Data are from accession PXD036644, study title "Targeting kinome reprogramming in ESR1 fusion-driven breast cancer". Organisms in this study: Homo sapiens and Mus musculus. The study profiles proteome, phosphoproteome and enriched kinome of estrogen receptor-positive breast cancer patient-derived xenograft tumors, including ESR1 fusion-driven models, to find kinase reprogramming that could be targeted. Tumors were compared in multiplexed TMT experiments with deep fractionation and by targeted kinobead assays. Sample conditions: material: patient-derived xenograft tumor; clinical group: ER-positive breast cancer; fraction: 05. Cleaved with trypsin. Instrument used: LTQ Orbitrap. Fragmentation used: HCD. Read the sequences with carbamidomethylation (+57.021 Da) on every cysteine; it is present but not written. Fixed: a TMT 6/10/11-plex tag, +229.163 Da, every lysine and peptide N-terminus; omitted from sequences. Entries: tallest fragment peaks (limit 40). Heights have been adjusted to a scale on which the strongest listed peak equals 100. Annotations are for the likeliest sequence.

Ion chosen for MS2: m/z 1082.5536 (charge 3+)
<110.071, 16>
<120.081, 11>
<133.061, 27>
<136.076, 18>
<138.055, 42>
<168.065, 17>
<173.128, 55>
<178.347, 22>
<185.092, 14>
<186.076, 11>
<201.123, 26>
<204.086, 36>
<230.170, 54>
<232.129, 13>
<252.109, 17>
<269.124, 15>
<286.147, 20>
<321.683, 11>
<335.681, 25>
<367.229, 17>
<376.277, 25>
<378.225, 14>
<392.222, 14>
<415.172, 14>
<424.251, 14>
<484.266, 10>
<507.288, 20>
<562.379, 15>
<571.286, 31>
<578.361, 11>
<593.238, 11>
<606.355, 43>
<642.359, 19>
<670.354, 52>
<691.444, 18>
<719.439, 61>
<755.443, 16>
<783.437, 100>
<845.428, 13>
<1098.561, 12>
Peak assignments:
783.437	b5+
719.439	b5-CH4SO+
230.170	intact tag
670.354	b4+
606.355	b4-CH4SO+
571.286	b3+
133.061	y1+
335.681	b4++
507.288	b3-CH4SO+
286.147	b3++
642.359	a4+
136.076	Imm-Y
367.229	b1+
755.443	a5+
110.071	Imm-H
269.124	internal PNG
415.172	internal NHY
392.222	b5++
424.251	b2+
232.129	y2+
1098.561	b8+
593.238	internal PSMYN
120.081	Imm-F
484.266	b7++
Peptide: HGM[Oxidation]VIPSMYNNLGLFINHYPNGVVTVN 90%
Modifications: oxidation on M3 | Error: +0.8 ppm | Share of listed intensity explained: 65% | Backbone bonds with an ion: 9 of 26 | Protein match: Periostin (Postn, Q62009) | Organism: Mus musculus | Peptide ends: one end was not made by the enzyme | Residues the ladder does not order: P6-S7, Y9-T25